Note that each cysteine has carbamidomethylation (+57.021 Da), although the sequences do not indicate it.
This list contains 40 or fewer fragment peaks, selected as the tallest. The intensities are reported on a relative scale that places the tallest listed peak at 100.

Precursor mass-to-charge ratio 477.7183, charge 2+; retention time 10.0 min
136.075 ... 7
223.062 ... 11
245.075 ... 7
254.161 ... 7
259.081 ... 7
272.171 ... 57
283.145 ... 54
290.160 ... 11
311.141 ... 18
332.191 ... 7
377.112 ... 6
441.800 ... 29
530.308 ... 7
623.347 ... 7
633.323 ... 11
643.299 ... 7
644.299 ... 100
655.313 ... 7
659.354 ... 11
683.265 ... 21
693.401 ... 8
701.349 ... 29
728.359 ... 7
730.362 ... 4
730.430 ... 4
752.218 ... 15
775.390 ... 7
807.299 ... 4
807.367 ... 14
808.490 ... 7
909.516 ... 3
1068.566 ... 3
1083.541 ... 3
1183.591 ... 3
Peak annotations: y2 = 272.171 | y6 = 644.299 | y7 = 807.367 | b2 = 311.141 | b6 = 683.265 | y2-18 = 254.161 | a2 = 283.145 | int ED = 245.075 | imm Y = 136.075
Peptide call: FYGAEDPR - fairly confident, 90%
PTMs: none; Monoisotopic mass: 953.4243 Da; Explained intensity: 57%; Bond coverage: 3 of 7; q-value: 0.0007; Measured neutral mass: 953.422 Da; Order not shown by the fragments: G3-D6, P7-R8

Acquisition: Conditions of this sample: organism: Schwanniomyces etchellsii; strain: CECT 11406; material: yeast cells. The protein sample was treated with trypsin for digestion. Acquired on TripleTOF 6600+.